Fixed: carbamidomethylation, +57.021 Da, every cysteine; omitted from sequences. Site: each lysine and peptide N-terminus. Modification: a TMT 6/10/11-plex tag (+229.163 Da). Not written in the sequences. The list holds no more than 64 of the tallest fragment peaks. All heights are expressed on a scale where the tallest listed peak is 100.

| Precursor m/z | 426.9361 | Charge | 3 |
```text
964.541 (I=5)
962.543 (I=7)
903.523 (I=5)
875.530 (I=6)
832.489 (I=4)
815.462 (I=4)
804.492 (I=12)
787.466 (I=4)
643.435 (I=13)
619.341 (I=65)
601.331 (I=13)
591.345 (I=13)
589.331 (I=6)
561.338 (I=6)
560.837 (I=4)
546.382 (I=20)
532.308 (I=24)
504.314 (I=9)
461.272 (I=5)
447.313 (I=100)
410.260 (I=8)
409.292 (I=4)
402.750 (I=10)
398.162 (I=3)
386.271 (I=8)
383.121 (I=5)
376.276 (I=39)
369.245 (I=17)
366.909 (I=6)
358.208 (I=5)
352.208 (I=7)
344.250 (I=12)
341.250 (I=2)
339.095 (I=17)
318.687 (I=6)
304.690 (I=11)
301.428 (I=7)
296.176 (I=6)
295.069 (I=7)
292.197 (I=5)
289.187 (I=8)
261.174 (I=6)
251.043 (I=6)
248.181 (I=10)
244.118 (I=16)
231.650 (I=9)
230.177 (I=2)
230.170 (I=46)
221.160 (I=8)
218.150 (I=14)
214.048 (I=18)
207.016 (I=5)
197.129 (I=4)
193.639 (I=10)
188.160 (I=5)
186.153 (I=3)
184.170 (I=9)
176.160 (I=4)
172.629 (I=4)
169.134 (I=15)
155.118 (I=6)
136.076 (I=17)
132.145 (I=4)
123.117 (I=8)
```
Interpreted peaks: 376.276 is y_1, 447.313 is y_2, 546.382 is y_3, 643.435 is y_4, 386.271 is b_1, 193.639 is b_1^2, 318.687 is b_3^2, 832.489 is b_5, 903.523 is b_6, 532.308 is b_2-NH3, 619.341 is b_3-NH3, 358.208 is b_4-H2O^2, 815.462 is b_5-NH3, 804.492 is a_5, 875.530 is a_6, 169.134 is int. PV-CO, 197.129 is int. PV, 136.076 is Y immonium, 230.170 is intact tag
Possible peptides: {"RYSPVAK": "99%"}
Mods: only the fixed ones | Formula: C53[13C]8H101N13[15N]2O14 | Calculated monoisotopic mass: 1277.7862 Da | Error: +0.2 ppm | Matched intensity: 54% | Bond coverage: 5 of 6 | Precursor neutral mass: 1277.786 Da | Order not shown by the fragments: Y2-S3

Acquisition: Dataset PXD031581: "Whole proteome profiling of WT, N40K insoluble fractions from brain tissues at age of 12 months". Sampled organism(s): Mus musculus. Conditions of this sample: run type: fraction series; material: hippocampus; time: 12 months of age; extract: RIPA-insoluble fraction (8 M urea, 2% SDS); tmt mix: wild type and N40K transgenic; fraction: 15. The peptides result from digestion with trypsin. Instrument: Q Exactive HF; fragmentation: HCD.